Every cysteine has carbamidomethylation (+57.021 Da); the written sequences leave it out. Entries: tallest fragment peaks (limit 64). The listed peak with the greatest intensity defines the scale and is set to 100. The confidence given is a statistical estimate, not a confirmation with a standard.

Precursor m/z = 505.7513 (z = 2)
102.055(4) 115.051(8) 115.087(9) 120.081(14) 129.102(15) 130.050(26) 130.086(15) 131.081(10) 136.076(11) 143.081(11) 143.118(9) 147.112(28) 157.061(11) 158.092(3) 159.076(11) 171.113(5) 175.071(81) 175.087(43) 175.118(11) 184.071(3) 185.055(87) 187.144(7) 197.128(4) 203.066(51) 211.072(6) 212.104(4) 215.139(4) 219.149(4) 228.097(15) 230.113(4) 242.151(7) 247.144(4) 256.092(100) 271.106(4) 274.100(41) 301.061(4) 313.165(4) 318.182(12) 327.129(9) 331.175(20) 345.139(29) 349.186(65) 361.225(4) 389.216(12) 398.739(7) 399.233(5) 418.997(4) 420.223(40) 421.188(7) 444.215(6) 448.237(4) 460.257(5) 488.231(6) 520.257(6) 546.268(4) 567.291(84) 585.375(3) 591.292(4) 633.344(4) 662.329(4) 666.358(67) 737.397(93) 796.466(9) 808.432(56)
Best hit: DSAAVFAW[+15.9949]K (prob. 0.90)
Modifications: oxidation on W8 | Formula: C47H67N11O14 | Monoisotopic mass: 1009.4869 Da | Precursor error: +1.1 ppm | Share of listed intensity explained: 81% | Source protein: Adenosylhomocysteinase (AXG93_4360s1170, A0A176W2L4) | Organism: Marchantia polymorpha | Measured neutral mass: 1009.488 Da | Order taken from the database: none
Ion assignments:
  115.087 int(AA-CO)
  120.081 imm F
  129.102 y1-H2O
  130.086 y1-NH3
  131.081 int(SA-CO)
  143.081 int(AA)
  143.118 int(AV-CO)
  147.112 y1
  159.076 int(SA)
  171.113 int(AV)
  175.071 a2
  185.055 b2-H2O
  203.066 b2
  212.104 int(SAA-H2O)
  219.149 int(VF-CO)
  230.113 int(SAA)
  242.151 int(AAV)
  247.144 int(VF)
  256.092 b3-H2O
  274.100 b3
  318.182 int(AVF)
  327.129 b4-H2O
  331.175 y2-H2O
  345.139 b4
  349.186 y2
  389.216 int(AAVF)
  420.223 y3
  421.188 int(FAW[+15.9949])
  448.237 y8++
  520.257 int(VFAW[+15.9949])
  567.291 y4
  666.358 y5
  737.397 y6
  808.432 y7

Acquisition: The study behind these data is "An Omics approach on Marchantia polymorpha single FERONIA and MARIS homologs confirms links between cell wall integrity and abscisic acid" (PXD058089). The sample under study is from Marchantia polymorpha. Recorded for this sample: run type: fraction series; material: thallus with rhizoids; pooled conditions: Tak-1, Tak-2, Mpfer-1, Mpmri-1; extract: strong cation exchange fractionation; fraction: SCX fraction 6. The protease used was trypsin. Peptides were fragmented with HCD and the spectra were recorded on Q Exactive Plus.